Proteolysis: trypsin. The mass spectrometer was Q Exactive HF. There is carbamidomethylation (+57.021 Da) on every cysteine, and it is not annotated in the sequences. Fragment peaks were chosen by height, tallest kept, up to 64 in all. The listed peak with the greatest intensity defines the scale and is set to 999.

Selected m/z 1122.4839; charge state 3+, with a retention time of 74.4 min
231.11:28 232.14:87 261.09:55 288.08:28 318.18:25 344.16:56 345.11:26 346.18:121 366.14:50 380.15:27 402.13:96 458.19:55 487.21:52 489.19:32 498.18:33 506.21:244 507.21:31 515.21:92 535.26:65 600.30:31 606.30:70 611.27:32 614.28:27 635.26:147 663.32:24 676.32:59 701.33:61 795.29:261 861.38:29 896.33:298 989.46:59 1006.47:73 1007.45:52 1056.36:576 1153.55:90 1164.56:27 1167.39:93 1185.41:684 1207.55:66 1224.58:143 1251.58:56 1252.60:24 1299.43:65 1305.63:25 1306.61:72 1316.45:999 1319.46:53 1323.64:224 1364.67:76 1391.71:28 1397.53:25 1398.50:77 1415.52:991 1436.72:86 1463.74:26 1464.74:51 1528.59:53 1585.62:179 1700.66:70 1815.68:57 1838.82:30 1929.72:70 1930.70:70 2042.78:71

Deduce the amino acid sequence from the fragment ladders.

The neutral mass is 3364.430 Da for the 3+ precursor at m/z 1122.4839.

The y series is read from the C-terminus and starts from water plus a proton (19.018):
y2 232.14: +213.12 = tentatively G + R, or N + V, order unknown
y3 346.18: +114.04 = N
y4 506.21: +160.03 = C(+57.02)
y5 635.26: +129.05 = E
y6 795.29: +160.03 = C(+57.02)
y7 896.33: +101.04 = T
y8 1056.36: +160.03 = C(+57.02)
y9 1185.41: +129.05 = E
y10 1316.45: +131.04 = M
y11 1415.52: +99.07 = V
y12 1528.59: +113.07 = L/I
y13 1585.62: +57.03 = G
y14 1700.66: +115.04 = D
y15 1815.68: +115.02 = D
y16 1929.72: +114.04 = N
Delta mass, final y ion to intact peptide (MH+): 1435.72 = an open gap

b fragments, read from the N-terminus, starting with one proton (1.007):
b 535.26: +534.25 = an open gap
b 606.30: +71.04 = A
b 663.32: +57.02 = G
b 1006.47: +343.15 = an open gap
b 1153.55: +147.08 = F
b 1224.58: +71.03 = A
b 1323.64: +99.06 = V
b 1436.72: +113.08 = L/I

So far the sequence reads [534.25 Da]AG[343.15 Da]FAVLNDDGLVMECTCECN[213.12 Da], with masses in place of the unread parts. L = Leu or Ile.

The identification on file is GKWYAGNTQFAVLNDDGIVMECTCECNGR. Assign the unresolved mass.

GKWY accounts for the 534.25 gap (calc. 534.259).
NTQ accounts for the 343.15 gap (calc. 343.149).
GR accounts for the 213.12 gap (calc. 213.123).
Total: 3364.437 Da calculated, 3364.430 Da from the precursor.

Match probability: 0.99
Peak labels:
231.11,int VM
232.14,y2
261.09,int ME
288.08,int DDG
318.18,int FAV
344.16,int NTQ
345.11,int NDD
346.18,y3
402.13,int NDDG
458.19,int LNDD
489.19,y4-NH3
506.21,y4
535.26,b4
606.30,b5
635.26,y5
663.32,b6
795.29,y6
861.38,b8-NH3
896.33,y7
989.46,b9-NH3
1006.47,b9
1056.36,y8
1153.55,b10
1167.39,y9-H2O
1185.41,y9
1207.55,b11-NH3
1224.58,b11
1299.43,y10-NH3
1305.63,b12-H2O
1306.61,b12-NH3
1316.45,y10
1323.64,b12
1397.53,y11-H2O
1398.50,y11-NH3
1415.52,y11
1436.72,b13
1528.59,y12
1585.62,y13
1700.66,y14
1815.68,y15
1929.72,y16
2042.78,y17